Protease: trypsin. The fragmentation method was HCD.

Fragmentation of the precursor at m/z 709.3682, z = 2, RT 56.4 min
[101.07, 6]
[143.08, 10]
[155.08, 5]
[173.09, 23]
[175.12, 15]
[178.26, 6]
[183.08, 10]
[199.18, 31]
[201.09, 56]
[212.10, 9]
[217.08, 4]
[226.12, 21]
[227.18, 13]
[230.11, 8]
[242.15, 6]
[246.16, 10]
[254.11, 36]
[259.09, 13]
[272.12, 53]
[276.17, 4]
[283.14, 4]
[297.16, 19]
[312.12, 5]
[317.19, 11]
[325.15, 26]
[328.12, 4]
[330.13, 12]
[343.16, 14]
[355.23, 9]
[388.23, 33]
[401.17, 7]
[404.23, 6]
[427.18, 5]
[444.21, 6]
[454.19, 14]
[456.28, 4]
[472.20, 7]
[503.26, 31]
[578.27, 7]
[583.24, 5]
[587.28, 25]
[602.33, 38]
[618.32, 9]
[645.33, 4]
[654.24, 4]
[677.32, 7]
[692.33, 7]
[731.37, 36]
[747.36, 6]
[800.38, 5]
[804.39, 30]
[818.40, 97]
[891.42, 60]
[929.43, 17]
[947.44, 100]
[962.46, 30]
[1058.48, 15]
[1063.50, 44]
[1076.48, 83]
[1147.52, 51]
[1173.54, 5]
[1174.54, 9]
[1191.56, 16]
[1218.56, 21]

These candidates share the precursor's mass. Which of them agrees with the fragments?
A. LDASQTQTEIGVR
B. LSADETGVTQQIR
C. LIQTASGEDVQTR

The answer is C. Matched b and y ions per candidate: 1 for A, 1 for B and 13 for C.

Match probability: 99%
Ion assignments: [(175.12, "y(1) +R"), (276.17, "y(2) +T"), (404.23, "y(3) +Q"), (618.32, "y(5) +DV"), (747.36, "y(6) +E"), (804.39, "y(7) +G"), (891.42, "y(8) +S"), (962.46, "y(9) +A"), (1063.50, "y(10) +T"), (1191.56, "y(11) +Q"), (227.18, "b(2) +LI"), (355.23, "b(3) +Q"), (456.28, "b(4) +T"), (1174.54, "y(11)-17"), (587.28, "y(11)-18(2+)"), (199.18, "a(2)"), (343.16, "internal DVQ"), (401.17, "internal GEDV"), (444.21, "internal DVQT"), (472.20, "internal EDVQ"), (101.07, "imm. Q")]